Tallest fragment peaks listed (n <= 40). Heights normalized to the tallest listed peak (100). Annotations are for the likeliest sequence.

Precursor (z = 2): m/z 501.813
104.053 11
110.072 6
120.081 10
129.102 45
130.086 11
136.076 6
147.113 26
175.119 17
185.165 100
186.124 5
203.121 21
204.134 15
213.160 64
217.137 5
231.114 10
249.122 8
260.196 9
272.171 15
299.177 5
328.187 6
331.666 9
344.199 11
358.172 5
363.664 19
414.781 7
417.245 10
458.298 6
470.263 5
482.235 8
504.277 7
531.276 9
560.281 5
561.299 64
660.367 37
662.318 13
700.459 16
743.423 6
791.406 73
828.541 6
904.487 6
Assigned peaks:
| m/z | ion |
|---|---|
| 147.113 | y1+ +K |
| 260.196 | y2+ +L |
| 700.459 | y6+ |
| 414.781 | y7++ +K |
| 458.298 | y8++ +S |
| 531.276 | b5+ |
| 743.423 | b7+ +VL |
| 129.102 | y1-H2O+ |
| 130.086 | y1-NH3+ |
First choice: SSKDIVLLK (prob. 90%)
Modified residues: none
Chemical formula: C45H83N11O14
Bond coverage: 6 of 8
Protein match: Cubilin (Cubn, Q9JLB4)
Location: 1250-1258
Protein's organism: Mus musculus
Precursor neutral mass: 1001.611 Da
Residues whose order the peaks leave open: D4-I5, V6-L7

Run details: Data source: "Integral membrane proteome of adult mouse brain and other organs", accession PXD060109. The biological source of the sample is Mus musculus. Experimental condition: genotype: wild type; material: kidney; extract: integral membrane fraction (carbonate-extracted); time: adult. The digesting enzyme was trypsin.